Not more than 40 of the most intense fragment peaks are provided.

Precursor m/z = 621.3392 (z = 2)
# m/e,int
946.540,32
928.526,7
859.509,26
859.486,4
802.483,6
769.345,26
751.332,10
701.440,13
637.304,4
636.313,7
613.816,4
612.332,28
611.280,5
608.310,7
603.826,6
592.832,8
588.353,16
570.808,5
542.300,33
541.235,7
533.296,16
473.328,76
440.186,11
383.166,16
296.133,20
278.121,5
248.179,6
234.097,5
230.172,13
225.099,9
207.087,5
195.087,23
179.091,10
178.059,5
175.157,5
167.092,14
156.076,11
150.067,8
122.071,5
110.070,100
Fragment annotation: 473.33 -> y2 | 588.35 -> y3 | 701.44 -> y4 | 802.48 -> y5 | 859.51 -> y6 | 946.54 -> y7 | 542.30 -> y8^2+ | 570.81 -> y9^2+ | 296.13 -> b3 | 383.17 -> b4 | 440.19 -> b5 | 541.24 -> b6 | 769.35 -> b8 | 928.53 -> y7-H2O | 533.30 -> y8-H2O^2+ | 278.12 -> b3-H2O | 636.31 -> b7-H2O | 751.33 -> b8-H2O | 612.33 -> parent-H2O^2+ | 167.09 -> int GH-CO | 195.09 -> int GH | 207.09 -> int HS-H2O | 225.10 -> int HS | 110.07 -> immonium H
Proposed peptides:
- TGHSGTLDPK[TMT6plex], 0.99
Formula: C50[13C]4H89N14[15N]O18; Monoisotopic mass: 1240.6615 Da; Mass error: +1.9 ppm; Bonds covered: 8 of 9; Precursor neutral mass: 1240.664 Da; Order not shown by the fragments: P9-K10

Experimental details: The sample: organism: Haematococcus pluvialis; material: extracellular vesicles from culture medium; treatment: high light (350 µmol/m2/s) and sodium acetate (45 mM) stress; extract: exosome protein extraction kit, tryptic peptides; method: TMT labelling, HPLC fractionation, LC-MS/MS. Protein digestion was performed with trypsin.